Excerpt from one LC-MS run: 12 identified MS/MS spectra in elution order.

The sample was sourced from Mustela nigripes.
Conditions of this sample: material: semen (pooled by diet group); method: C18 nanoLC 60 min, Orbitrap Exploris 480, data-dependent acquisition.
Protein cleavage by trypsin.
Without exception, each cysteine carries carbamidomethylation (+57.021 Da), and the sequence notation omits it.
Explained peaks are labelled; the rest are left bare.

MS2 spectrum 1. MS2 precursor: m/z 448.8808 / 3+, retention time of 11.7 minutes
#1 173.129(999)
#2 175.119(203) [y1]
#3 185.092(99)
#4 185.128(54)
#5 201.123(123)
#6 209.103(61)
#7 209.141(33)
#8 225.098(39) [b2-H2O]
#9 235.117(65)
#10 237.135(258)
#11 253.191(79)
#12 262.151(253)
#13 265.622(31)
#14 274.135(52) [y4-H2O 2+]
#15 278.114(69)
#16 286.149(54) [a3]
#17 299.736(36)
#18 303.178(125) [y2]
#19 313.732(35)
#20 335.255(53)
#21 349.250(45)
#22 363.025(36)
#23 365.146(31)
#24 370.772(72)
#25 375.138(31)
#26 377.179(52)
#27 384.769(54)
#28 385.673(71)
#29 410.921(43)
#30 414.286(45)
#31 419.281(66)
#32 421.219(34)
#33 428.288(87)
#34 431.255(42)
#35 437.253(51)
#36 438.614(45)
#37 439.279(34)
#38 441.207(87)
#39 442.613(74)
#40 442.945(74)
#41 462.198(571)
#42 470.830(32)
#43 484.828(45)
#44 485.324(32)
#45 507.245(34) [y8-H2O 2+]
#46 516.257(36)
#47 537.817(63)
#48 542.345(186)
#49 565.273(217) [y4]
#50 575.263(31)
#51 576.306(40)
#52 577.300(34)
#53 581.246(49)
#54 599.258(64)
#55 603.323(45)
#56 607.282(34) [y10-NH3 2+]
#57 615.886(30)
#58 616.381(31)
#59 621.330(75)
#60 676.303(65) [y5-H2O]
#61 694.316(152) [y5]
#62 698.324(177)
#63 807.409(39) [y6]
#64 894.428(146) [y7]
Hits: {"NQAHSLEDFQR": "very high"}
Mods: none
Elemental formula: C56H85N19O20
Calculated monoisotopic mass: 1343.6218 Da
Cleavages seen: 6 of 10

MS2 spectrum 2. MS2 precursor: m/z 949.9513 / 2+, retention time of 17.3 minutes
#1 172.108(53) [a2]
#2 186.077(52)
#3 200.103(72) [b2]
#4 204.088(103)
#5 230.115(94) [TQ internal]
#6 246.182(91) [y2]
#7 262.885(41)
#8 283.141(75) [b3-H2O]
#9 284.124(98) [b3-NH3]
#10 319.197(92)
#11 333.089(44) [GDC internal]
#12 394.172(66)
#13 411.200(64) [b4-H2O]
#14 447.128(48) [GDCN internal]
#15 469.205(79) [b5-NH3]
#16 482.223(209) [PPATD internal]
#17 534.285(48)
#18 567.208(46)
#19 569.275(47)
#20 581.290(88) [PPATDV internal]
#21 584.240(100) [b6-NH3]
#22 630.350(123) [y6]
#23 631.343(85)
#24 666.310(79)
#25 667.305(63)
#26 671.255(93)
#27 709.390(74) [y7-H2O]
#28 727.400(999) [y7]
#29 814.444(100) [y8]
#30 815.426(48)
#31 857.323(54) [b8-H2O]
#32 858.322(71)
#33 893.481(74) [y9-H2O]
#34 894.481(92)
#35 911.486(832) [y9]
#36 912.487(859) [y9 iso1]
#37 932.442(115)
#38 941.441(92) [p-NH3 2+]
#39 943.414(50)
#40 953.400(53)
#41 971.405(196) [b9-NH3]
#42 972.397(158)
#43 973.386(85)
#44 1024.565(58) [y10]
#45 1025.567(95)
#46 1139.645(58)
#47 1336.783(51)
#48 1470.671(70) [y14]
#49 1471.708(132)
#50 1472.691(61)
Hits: {"QATQGDCNIPSPPATDVK": "high"}
Mods: only the fixed ones
Elemental formula: C78H127N23O30S
Calculated monoisotopic mass: 1897.8840 Da
Cleavages seen: 8 of 17
From protein: Diazepam-binding inhibitor-like 5 (M3Z713)
Position in protein: 34-51

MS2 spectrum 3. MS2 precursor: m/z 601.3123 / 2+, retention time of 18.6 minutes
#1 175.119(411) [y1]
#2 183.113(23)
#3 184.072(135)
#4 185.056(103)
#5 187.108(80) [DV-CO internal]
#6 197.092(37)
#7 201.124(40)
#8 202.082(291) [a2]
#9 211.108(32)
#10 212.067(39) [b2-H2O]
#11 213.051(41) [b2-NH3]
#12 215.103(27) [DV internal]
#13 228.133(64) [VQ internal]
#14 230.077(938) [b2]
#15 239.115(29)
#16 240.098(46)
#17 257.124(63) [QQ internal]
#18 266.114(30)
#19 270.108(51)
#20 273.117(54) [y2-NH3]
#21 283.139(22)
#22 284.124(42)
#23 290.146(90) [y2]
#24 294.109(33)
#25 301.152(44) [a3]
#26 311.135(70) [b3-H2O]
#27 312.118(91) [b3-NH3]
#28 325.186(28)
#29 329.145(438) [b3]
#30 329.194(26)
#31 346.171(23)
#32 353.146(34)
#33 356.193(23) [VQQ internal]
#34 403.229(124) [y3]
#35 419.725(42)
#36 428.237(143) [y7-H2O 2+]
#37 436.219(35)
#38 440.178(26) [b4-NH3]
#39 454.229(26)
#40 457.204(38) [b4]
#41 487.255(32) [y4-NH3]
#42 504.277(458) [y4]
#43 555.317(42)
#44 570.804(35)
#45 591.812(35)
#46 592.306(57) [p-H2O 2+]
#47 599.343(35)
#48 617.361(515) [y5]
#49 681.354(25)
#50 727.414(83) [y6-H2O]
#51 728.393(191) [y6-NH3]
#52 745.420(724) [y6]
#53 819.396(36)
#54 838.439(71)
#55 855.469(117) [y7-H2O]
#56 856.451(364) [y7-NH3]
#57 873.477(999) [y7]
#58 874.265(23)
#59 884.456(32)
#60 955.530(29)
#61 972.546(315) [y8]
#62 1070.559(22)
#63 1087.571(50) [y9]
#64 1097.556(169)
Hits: {"NDVQQLTLDR": "very high"}
Mods: none
Elemental formula: C49H84N16O19
Calculated monoisotopic mass: 1200.6099 Da
Cleavages seen: 9 of 9

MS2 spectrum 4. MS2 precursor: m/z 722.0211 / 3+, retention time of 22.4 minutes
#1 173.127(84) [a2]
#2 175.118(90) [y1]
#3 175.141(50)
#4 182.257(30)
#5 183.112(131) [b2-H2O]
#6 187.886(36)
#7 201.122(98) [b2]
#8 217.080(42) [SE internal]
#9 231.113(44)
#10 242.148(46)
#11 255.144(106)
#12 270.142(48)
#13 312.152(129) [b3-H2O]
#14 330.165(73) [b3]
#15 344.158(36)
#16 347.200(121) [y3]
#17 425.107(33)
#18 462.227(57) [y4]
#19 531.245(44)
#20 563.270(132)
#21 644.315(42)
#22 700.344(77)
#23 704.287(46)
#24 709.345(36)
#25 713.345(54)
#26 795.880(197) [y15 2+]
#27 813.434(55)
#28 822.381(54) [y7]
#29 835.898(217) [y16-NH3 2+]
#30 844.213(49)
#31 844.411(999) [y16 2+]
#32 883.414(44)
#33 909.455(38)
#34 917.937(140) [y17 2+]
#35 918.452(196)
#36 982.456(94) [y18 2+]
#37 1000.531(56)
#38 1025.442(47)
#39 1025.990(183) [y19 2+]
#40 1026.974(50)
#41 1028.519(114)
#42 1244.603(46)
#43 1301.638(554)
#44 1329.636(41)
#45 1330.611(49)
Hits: {"LSEFPPNRVTGSGCSLDTAR": "high"}
Mods: only the fixed ones
Elemental formula: C90H146N28O32S
Calculated monoisotopic mass: 2163.0379 Da
Cleavages seen: 9 of 19
From protein: L-lactate dehydrogenase (LOC101686916, A0A8U0NHL0)
Position in protein: 193-212

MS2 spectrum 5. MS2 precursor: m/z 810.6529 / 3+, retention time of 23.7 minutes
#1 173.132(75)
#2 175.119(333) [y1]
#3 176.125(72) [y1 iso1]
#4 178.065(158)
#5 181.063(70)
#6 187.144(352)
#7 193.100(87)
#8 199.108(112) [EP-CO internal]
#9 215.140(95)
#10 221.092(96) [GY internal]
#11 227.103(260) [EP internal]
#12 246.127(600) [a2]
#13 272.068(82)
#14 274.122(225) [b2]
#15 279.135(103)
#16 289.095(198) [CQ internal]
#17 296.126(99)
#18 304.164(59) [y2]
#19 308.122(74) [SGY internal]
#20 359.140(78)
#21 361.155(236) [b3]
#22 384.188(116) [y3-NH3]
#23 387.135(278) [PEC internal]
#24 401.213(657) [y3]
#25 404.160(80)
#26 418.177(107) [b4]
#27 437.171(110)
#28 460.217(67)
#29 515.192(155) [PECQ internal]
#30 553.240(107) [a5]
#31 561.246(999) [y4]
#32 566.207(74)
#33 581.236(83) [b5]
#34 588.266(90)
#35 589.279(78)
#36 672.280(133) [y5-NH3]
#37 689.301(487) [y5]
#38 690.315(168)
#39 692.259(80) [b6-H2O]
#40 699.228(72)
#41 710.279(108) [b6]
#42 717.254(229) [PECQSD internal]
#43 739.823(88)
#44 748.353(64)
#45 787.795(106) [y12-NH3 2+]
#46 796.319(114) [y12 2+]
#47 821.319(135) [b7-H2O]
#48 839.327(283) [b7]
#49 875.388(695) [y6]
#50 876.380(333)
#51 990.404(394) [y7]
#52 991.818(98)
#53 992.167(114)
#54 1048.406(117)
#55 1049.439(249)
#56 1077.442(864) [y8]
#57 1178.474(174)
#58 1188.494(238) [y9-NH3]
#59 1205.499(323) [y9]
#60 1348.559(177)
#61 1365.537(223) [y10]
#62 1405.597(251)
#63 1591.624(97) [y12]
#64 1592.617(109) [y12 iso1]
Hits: {"CLSGYEEPECQSDWQCPER": "very high"}
Mods: only the fixed ones
Elemental formula: C99H144N28O38S3
Calculated monoisotopic mass: 2428.9358 Da
Cleavages seen: 16 of 18
From protein: Antileukoproteinase (SLPI, M3Z1R4)
Position in protein: 42-60

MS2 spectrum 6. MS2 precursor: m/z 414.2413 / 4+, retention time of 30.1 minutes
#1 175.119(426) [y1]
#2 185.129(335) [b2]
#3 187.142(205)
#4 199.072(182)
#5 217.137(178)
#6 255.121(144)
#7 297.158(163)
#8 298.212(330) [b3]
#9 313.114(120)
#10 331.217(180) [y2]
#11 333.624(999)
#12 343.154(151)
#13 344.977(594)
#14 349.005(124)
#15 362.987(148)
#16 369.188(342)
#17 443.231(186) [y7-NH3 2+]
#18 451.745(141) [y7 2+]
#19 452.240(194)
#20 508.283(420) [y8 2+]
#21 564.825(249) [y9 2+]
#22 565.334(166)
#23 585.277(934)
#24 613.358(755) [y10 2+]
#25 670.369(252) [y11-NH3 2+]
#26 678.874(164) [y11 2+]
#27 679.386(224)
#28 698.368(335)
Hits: {"IALMPLLQAEKDRR": "very high"}
Mods: none
Elemental formula: C72H128N22O20S
Calculated monoisotopic mass: 1652.9396 Da
Cleavages seen: 8 of 13
From protein: NADH dehydrogenase [ubiquinone] 1 alpha subcomplex subunit 13 (NDUFA13, A0A8U0MZF8)
Position in protein: 69-82

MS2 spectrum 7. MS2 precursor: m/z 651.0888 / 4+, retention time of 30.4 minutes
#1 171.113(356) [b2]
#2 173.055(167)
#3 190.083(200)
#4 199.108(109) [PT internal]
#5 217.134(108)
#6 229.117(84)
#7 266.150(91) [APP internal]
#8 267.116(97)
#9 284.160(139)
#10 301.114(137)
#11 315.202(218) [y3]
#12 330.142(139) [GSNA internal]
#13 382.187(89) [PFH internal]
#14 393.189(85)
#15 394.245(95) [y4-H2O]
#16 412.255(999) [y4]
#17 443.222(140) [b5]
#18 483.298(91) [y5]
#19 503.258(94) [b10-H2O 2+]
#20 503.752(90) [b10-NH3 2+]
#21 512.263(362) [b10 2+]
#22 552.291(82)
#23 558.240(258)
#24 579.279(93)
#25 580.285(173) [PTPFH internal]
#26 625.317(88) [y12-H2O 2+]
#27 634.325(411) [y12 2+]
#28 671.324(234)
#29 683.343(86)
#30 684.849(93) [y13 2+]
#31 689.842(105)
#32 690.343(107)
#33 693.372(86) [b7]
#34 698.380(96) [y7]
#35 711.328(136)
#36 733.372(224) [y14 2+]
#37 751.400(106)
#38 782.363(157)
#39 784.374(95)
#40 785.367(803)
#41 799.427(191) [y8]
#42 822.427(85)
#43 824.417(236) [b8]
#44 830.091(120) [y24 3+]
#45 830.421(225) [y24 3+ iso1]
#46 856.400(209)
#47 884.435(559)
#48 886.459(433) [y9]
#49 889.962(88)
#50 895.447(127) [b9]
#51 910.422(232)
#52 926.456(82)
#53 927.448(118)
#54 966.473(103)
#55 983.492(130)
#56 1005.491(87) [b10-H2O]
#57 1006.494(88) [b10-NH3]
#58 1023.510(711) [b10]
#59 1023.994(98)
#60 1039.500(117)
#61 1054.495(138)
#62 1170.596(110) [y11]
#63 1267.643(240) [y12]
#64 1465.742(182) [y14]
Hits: {"IGSNALHMAQLPTPFHSTSQAPPAK": "very high"}
Mods: none
Elemental formula: C115H181N33O34S
Calculated monoisotopic mass: 2600.3169 Da
Cleavages seen: 17 of 24

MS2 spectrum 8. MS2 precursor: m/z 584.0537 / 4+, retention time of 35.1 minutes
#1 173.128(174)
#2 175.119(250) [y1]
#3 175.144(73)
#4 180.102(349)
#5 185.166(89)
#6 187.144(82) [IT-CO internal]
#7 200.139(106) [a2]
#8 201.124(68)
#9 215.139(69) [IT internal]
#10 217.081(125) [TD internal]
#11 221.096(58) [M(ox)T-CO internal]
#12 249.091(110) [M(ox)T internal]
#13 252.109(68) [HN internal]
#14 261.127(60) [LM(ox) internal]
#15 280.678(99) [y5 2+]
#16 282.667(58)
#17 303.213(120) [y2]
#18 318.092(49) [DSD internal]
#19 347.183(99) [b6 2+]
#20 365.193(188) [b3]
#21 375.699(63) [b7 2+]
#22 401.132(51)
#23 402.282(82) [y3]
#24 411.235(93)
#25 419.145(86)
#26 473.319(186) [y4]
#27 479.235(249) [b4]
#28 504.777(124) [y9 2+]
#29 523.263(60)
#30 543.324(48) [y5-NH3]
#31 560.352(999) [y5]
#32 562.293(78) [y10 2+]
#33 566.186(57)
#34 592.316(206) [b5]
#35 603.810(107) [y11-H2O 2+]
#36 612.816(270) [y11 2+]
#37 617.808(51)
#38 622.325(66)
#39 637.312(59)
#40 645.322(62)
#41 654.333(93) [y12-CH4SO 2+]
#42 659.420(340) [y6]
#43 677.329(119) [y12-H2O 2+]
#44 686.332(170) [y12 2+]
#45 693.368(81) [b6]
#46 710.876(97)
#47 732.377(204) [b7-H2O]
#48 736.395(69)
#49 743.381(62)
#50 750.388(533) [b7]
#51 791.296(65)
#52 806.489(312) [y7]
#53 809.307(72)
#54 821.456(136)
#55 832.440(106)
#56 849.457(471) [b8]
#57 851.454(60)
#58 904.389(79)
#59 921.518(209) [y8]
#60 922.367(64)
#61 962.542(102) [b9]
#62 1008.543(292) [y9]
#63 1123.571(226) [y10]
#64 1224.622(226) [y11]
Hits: {"NLHNITGVLM(ox)TDSDFVSAVKR": "very high"}
Mods: oxidation on M10
Elemental formula: C100H165N29O33S
Calculated monoisotopic mass: 2332.1845 Da
Cleavages seen: 18 of 20
From protein: A-kinase anchor protein 4 (AKAP4, A0A8U0MUB6)
Position in protein: 380-400

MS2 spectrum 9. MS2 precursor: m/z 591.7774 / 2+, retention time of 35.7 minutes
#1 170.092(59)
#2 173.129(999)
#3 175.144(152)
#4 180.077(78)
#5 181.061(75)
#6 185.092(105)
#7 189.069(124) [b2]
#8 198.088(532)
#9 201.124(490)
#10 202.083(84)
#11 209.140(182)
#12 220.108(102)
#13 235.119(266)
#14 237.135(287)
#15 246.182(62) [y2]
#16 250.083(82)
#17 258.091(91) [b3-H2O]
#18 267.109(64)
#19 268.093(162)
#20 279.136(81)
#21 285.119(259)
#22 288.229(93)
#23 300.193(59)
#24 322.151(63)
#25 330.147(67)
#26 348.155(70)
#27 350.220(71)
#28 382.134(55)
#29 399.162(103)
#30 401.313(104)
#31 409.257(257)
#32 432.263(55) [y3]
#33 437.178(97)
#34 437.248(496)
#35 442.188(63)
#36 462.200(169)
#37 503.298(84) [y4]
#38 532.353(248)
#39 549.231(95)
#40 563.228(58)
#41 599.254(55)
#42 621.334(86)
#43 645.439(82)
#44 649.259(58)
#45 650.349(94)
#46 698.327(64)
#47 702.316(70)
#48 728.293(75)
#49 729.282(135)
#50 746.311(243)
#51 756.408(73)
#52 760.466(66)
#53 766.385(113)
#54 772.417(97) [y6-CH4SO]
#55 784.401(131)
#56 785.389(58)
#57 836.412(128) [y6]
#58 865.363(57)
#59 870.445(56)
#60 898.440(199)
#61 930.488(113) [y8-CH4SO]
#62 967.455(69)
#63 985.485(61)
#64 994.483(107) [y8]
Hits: {"GMSAWM(ox)AWVK": "high"}
Mods: oxidation on M6
Elemental formula: C54H79N13O13S2
Calculated monoisotopic mass: 1181.5362 Da
Cleavages seen: 5 of 9

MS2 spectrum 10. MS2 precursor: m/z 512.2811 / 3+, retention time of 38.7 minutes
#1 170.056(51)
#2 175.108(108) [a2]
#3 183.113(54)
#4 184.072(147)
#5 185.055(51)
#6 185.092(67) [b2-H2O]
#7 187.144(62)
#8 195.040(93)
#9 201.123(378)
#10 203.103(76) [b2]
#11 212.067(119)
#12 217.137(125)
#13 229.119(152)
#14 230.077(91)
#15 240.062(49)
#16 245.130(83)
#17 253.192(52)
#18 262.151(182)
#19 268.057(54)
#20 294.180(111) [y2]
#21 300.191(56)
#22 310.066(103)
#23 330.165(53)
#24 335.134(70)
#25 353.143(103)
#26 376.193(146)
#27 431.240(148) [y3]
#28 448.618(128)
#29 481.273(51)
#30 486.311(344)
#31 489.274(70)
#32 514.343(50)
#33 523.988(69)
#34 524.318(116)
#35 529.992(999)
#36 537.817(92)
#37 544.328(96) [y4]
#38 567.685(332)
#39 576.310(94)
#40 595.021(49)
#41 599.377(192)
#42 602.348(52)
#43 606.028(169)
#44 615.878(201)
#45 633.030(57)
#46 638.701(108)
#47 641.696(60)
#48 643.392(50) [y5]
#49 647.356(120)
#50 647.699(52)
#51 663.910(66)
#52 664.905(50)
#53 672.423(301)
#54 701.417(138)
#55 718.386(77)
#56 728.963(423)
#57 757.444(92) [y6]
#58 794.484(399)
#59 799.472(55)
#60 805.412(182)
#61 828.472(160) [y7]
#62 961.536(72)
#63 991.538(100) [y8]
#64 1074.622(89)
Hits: {"TTLDLYANVIHFK": "high"}
Mods: none
Elemental formula: C72H111N17O20
Calculated monoisotopic mass: 1533.8191 Da
Cleavages seen: 8 of 12
From protein: Isocitrate dehydrogenase [NAD] subunit gamma, mitochondrial-like (LOC101674496, A0A8U0NTF0)
Position in protein: 139-151

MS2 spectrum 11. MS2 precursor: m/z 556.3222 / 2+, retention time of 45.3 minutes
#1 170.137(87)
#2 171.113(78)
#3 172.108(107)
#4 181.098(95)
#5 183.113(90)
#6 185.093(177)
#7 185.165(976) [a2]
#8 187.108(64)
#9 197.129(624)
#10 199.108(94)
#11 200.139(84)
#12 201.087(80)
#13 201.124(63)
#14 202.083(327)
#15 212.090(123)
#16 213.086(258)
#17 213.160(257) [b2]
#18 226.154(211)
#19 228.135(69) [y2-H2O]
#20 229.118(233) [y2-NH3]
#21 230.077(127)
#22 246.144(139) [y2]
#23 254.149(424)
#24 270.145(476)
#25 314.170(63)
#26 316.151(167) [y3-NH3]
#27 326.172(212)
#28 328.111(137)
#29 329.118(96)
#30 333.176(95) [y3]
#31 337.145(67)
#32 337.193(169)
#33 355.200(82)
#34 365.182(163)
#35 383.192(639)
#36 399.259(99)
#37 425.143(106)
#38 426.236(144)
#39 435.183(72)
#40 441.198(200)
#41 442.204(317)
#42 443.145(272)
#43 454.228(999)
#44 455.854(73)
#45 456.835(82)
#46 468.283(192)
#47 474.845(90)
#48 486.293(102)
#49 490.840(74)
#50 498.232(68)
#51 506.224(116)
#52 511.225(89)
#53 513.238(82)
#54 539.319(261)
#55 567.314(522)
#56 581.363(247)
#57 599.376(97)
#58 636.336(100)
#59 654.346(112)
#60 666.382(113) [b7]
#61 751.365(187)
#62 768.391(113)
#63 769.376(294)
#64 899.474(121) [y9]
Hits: {"VLPGVEALSNL": "high"}
Mods: none
Elemental formula: C50H86N12O16
Calculated monoisotopic mass: 1110.6285 Da
Cleavages seen: 4 of 10
From protein: Phosphoglycerate kinase (PGK2, A0A8U0T450)
Position in protein: 407-417

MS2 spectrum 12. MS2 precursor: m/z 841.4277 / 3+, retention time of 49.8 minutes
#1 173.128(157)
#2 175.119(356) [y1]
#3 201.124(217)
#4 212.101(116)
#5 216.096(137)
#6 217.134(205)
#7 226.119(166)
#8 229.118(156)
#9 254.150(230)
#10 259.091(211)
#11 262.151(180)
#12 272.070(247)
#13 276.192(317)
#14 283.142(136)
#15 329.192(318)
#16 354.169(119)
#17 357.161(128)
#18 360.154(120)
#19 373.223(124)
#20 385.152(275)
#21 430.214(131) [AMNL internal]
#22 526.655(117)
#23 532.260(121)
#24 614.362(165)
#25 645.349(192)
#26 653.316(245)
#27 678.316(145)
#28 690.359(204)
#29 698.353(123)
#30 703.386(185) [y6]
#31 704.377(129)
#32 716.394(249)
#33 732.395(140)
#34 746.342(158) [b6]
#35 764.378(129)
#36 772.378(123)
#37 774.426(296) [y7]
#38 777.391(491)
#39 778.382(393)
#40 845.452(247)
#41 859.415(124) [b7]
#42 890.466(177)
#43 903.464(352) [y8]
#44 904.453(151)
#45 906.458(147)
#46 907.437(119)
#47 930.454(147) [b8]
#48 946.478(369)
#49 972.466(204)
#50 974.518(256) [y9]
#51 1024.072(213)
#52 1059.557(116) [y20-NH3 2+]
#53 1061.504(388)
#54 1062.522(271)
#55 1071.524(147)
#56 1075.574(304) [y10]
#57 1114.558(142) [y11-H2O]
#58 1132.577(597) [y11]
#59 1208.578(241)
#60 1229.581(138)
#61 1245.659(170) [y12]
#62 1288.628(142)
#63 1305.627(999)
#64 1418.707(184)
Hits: {"ICNNMLLAISM(ox)IGTAEAMNLGIR": "very high"}
Mods: oxidation on M11
Elemental formula: C105H184N30O33S4
Calculated monoisotopic mass: 2521.2525 Da
Cleavages seen: 11 of 22